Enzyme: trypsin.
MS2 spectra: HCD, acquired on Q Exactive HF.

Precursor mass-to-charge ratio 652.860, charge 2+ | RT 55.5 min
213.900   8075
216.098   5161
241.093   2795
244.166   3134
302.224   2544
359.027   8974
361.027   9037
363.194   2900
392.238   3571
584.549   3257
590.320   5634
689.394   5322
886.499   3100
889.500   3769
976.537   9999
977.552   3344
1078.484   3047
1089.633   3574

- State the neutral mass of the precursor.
  1303.705 Da [(m/z − 1.00728) × 2].

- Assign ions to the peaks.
  y5 = 590.320, y6 +V = 689.394, y7 +K[Lactyl] = 889.500, y8 +S = 976.537, y9 +I = 1089.633, b2 +NT = 216.098

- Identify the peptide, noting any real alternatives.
  NTISK[Lactyl]VTSNLR
Confidence in the match: 0.90

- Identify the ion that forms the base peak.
  Assignment for m/z 976.537: y8, i.e. the last 8 residues (SKVTSNLR), charge 1+.

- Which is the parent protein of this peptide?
  Transcription factor TFIIIB component B'' homolog (BDP1, A6H8Y1), residues 2085 to 2095.

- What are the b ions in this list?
  b2.

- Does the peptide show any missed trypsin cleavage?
  It has none.